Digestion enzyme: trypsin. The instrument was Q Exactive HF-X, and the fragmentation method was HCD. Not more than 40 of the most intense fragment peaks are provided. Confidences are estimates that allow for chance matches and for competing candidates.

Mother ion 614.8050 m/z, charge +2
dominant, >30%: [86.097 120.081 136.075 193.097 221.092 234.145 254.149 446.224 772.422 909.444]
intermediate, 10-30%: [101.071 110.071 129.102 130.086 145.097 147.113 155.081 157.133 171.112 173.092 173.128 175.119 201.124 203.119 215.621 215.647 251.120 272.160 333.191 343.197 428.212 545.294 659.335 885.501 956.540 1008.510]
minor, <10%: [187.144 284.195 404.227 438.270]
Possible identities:
* GYVTEQFAWK - firm
Modifications: none
Formula: C59H81N13O16
Bond coverage: 5 of 9
Precursor neutral mass: 1227.595 Da
Peak assignments: 147.113 (y1+), 333.191 (y2+), 404.227 (y3+), 909.444 (y7+), 1008.510 (y8+), 221.092 (b2+), 129.102 (y1-H2O+), 130.086 (y1-NH3+), 446.224 (y7-H2O++), 193.097 (a2+), 101.071 (Imm-Q), 120.081 (Imm-F), 136.075 (Imm-Y)
Probable second peptide in the scan: ATVALLNVPDSK (2+), giving 173.092 (b2+), 234.145 (y2+), 272.160 (b3+), 343.197 (b4+), 545.294 (y5+), 659.335 (y6+), 772.422 (y7+), 885.501 (y8+), 956.540 (y9+)